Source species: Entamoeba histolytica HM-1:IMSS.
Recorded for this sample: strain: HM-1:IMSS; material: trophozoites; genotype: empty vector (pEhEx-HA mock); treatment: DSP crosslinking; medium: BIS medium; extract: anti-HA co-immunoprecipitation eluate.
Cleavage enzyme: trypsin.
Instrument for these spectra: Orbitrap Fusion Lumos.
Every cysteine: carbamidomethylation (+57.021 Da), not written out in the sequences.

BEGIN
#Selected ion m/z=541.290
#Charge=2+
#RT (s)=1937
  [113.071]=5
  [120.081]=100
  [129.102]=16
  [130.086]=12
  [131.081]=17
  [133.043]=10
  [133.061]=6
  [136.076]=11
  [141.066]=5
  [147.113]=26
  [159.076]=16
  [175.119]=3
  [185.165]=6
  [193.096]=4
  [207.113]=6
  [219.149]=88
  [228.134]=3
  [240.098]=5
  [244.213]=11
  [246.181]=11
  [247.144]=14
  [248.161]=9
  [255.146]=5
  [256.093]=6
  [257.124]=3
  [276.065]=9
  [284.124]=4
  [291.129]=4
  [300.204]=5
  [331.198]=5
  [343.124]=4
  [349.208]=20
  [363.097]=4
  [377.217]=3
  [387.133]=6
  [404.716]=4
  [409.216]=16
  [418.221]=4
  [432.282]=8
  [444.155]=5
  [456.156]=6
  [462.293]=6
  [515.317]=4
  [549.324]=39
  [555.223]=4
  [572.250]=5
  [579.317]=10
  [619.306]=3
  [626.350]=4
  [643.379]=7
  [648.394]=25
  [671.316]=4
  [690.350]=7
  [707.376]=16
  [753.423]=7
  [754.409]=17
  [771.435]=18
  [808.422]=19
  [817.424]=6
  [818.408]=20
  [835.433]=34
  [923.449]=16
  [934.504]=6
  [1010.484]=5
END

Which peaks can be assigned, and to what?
{"y1": 147.113, "y2": 246.181, "y4": 432.282, "y5": 579.317, "y6": 707.376, "y7": 835.433, "y7++": 418.221, "y8": 934.504, "b2": 247.144, "y1-H2O": 129.102, "y1-NH3": 130.086, "y5-CH4SO": 515.317, "y6-CH4SO": 643.379, "y6-NH3": 690.350, "y7-CH4SO": 771.435, "y7-H2O": 817.424, "y7-NH3": 818.408, "y7-H2O++": 409.216, "a2": 219.149, "internal VQ": 228.134, "internal QQ": 257.124, "imm. F": 120.081}

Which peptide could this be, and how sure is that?
FVQQM(+15.99)SVVK, probability 99%
Probably co-isolated: ASDCVSITTK, 2+, precursor 541.26. Ions: b2 159.076, y2 248.161, y3 349.208, y4 462.293, y5 549.324, y6 648.394, y7 808.422, y8 923.449, y9 1010.484